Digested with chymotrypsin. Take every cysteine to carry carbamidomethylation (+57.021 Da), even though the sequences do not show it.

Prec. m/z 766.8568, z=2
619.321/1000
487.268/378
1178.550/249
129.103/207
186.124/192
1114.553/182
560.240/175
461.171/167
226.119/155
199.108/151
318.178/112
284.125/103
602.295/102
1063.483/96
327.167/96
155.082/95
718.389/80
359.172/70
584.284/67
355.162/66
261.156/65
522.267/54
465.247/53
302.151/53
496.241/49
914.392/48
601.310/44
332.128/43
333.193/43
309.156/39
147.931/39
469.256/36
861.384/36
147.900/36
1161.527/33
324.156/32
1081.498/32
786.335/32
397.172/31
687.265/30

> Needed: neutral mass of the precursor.
Taking the proton mass 1.00728 off the m/z and then multiplying by 2 gives 1531.699 Da.

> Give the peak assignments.
y2 = 261.156; y3 = 318.178; y4 = 465.247; y5 = 522.267; y6 = 619.321; y7 = 718.389; y10 = 1081.498; y11 = 1178.550; b3 = 226.119; b4 = 355.162; b9 = 914.392; y6-NH3 = 602.295; y10-H2O = 1063.483; y11-CH4SO = 1114.553; y11-NH3 = 1161.527; a4 = 327.167; GP internal = 155.082; GK internal = 186.124; GPE internal = 284.125; PGF internal = 302.151; PEP internal = 324.156; PSM(ox) internal = 332.128; FGK internal = 333.193; PGFG internal = 359.172; EPSM(ox) internal = 461.171; PGFGK internal = 487.268; PSM(ox)EV internal = 560.240; PEPSM(ox)E internal = 687.265

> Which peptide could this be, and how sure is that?
AGPEPSM(ox)EVPGFGKN
Estimated probability: 99%